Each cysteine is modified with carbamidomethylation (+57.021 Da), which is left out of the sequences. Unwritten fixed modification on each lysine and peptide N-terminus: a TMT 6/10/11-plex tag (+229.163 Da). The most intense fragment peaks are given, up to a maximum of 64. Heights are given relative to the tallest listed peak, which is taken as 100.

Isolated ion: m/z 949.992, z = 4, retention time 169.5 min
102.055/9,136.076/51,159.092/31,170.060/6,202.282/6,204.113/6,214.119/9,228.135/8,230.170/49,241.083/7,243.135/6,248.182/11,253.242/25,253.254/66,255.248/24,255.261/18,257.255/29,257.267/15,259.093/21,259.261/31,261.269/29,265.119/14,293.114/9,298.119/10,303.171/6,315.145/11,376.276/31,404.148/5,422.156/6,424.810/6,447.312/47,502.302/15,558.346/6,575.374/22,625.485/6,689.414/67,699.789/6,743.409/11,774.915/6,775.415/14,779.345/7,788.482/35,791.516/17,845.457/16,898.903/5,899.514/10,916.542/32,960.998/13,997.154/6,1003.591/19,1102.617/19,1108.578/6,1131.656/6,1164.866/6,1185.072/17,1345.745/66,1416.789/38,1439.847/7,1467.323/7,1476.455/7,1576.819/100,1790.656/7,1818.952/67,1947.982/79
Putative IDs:
* GFKPDQVDACIEEYEELNVWQVNQAK (0.99)
Chemical formula: C161[13C]12H265N38[15N]3O52S
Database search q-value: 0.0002
Measured neutral mass: 3795.939 Da
Order not shown by the fragments: G1-K3, P4-D5, V7-D8, Y14-E16, L17-V19
Peaks accounted for: 1576.819 is b10, 1947.982 is b13, 1818.952 is b12, 689.414 is y4, 1345.745 is b8, 136.076 is Y immonium, 230.170 is cleaved tag, 447.312 is y2, 1416.789 is b9, 788.482 is y5, 916.542 is y6, 376.276 is y1, 159.092 is W immonium, 575.374 is y3, 259.093 is int(EE), 1003.591 is b5, 1102.617 is y7, 1185.072 is b16++, 791.516 is b3, 845.457 is b11++, 502.302 is b5++, 265.119 is int(EY-CO), 315.145 is int(WQ), 899.514 is y6-NH3, 214.119 is int(NV), 293.114 is int(EY), 102.055 is E immonium, 228.135 is int(QV), 241.083 is int(EE-H2O), 558.346 is y3-NH3, 1131.656 is b6, 422.156 is int(EEY), 243.135 is int(IE), 404.148 is int(EEY-H2O)

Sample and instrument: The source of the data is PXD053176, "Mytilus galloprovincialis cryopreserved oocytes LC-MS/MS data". Species: Mytilus galloprovincialis. Sample details: material: oocytes; multiplexed conditions: seawater control, DMSO 1.5 M, ethylene glycol 1.5 M, each cryoprotectant with flash freezing or monitored slow freezing; fraction: 5. Digestion enzyme: trypsin. Tandem mass spectra were obtained on LTQ Orbitrap Elite.